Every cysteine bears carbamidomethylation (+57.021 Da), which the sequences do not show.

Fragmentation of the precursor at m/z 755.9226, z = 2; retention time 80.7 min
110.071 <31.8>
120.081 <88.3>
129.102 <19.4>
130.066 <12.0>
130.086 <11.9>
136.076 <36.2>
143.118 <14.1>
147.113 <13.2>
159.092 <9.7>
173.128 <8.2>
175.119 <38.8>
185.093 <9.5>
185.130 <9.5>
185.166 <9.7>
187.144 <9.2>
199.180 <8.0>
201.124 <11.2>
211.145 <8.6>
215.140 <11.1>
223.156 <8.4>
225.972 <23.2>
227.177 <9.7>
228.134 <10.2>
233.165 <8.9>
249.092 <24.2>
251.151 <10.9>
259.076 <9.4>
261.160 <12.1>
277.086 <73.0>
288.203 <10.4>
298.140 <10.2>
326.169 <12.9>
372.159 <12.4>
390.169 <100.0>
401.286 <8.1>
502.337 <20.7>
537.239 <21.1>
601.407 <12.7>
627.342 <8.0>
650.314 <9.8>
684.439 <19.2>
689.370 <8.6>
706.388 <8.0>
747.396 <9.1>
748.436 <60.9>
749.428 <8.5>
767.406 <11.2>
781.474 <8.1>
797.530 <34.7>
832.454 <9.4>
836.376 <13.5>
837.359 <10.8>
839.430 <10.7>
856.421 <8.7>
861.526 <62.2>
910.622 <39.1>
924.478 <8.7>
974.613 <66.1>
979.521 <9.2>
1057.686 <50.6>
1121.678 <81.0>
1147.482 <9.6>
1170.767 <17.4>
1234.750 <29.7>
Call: M(ox)ELFLIM(ox)VTLLR (99%)
Monoisotopic mass: 1509.8299 Da; Precursor mass error: +0.5 ppm; Matched intensity: 69%; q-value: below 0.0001; Neutral mass: 1509.831 Da; Order not fixed by the main ion series: M1-E2
Annotation: 175.119 (y1), 288.203 (y2), 401.286 (y3), 502.337 (y4), 601.407 (y5), 748.436 (y6), 861.526 (y7), 974.613 (y8), 1121.678 (y9), 1234.750 (y10), 277.086 (b2), 390.169 (b3), 537.239 (b4), 650.314 (b5), 684.439 (y6-CH4SO), 797.530 (y7-CH4SO), 1057.686 (y9-CH4SO), 1170.767 (y10-CH4SO), 259.076 (b2-H2O), 326.169 (b3-CH4SO), 372.159 (b3-H2O), 249.092 (a2), 747.396 (prec-NH3++), 173.128 (internal VT-CO), 187.144 (internal TL-CO), 199.180 (internal LI-CO), 201.124 (internal VT), 215.140 (internal TL), 227.177 (internal LI), 233.165 (internal LF-CO), 261.160 (internal LF), 120.081 (imm(F))

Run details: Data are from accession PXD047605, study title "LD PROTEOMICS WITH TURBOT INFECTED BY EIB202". Sample: Scophthalmus maximus. The sample: material: liver lipid droplets; time: 48 hours post-injection; treatment: PBS injection (control). enzyme=trypsin. Setup: Q Exactive HF, HCD.